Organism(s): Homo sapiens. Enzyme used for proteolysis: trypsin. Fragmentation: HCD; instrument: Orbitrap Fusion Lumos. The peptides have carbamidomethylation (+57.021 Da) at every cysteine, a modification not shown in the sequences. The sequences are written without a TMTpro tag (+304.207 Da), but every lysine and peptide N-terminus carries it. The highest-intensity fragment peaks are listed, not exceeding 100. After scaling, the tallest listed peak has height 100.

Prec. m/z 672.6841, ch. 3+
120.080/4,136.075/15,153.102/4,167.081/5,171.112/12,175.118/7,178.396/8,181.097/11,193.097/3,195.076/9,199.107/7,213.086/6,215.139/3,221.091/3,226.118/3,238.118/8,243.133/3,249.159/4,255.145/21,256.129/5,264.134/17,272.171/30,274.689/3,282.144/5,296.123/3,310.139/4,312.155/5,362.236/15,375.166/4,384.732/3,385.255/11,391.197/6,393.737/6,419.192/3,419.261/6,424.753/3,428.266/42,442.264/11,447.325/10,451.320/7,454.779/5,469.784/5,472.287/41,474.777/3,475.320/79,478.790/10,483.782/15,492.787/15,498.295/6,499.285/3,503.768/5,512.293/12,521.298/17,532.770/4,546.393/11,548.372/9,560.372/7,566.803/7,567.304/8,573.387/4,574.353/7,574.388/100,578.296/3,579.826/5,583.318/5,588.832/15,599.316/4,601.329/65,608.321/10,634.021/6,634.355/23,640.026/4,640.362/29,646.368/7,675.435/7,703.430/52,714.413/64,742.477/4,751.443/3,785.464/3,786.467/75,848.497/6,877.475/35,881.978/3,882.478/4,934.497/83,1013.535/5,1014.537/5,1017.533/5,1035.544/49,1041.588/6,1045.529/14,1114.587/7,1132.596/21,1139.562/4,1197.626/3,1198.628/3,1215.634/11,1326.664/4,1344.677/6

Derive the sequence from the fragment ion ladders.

The precursor at m/z 672.6841 with charge 3+ has a neutral mass of 2015.030 Da.

y ions read from the C-terminal end; the starting point is water plus a proton (19.018):
y1 175.118: +156.100 = R
y2 272.171: +97.053 = P
y3 385.255: +113.084 = L/I
y4 472.287: +87.032 = S
y5 601.329: +129.042 = E
y6 714.413: +113.084 = L/I
y7 877.475: +163.062 = Y
y8 934.497: +57.022 = G
y9 1035.544: +101.047 = T
y10 1132.596: +97.052 = P
From the last y ion up to MH+: 883.44 = a gap, left open

b series, N-terminal end first, starting from the mass of a proton (1.007):
b1 362.236: +361.229 = G with the terminal +304.21
b2 475.320: +113.084 = L/I
b3 574.388: +99.068 = V
b4 703.430: +129.042 = E
b ion 1139.562: +436.132 = a gap, left open

b 703.430 plus y 1132.596 differs from the neutral mass plus two protons by 181.02 = T(+79.97)

Record: peptide GLVET[Phospho]PTGYIESLPR, matched; mass 2015.030 Da, calculated. These steps cannot tell L from I.

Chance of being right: 0.99
What each peak is:
| m/z | ion |
|---|---|
| 574.39 | b3 |
| 934.50 | y8 |
| 475.32 | b2 |
| 786.47 | b5-H3PO4 |
| 601.33 | y5 |
| 714.41 | y6 |
| 703.43 | b4 |
| 1035.54 | y9 |
| 472.29 | y4 |
| 877.48 | y7 |
| 272.17 | y2 |
| 1132.60 | y10 |
| 255.15 | y2-NH3 |
| 136.08 | immonium Y |
| 362.24 | b1 |
| 171.11 | internal PT-CO |
| 181.10 | internal PT-H2O |
| 1215.63 | y11-H3PO4 |
| 385.26 | y3 |
| 546.39 | a3 |
| 608.32 | y11-H3PO4(2+) |
| 447.33 | a2 |
| 238.12 | internal PTG-H2O |
| 567.30 | y10(2+) iso1 |
| 175.12 | y1 |
| 566.80 | y10(2+) |
| 199.11 | internal PT |
| 1114.59 | y10-H2O |
| 675.44 | a4 |
| 1041.59 | b8-H3PO4 |
| 1344.68 | y12-H3PO4 |
| 583.32 | y5-H2O |
| 256.13 | internal PTG |
| 1017.53 | y9-H2O |
| 640.03 | prec-H3PO4(3+) |
| 1139.56 | b8 |
| 193.10 | internal GY-CO |
| 419.19 | internal PTGY |
| 221.09 | internal GY |
| 243.13 | internal IE |
| 215.14 | internal IE-CO |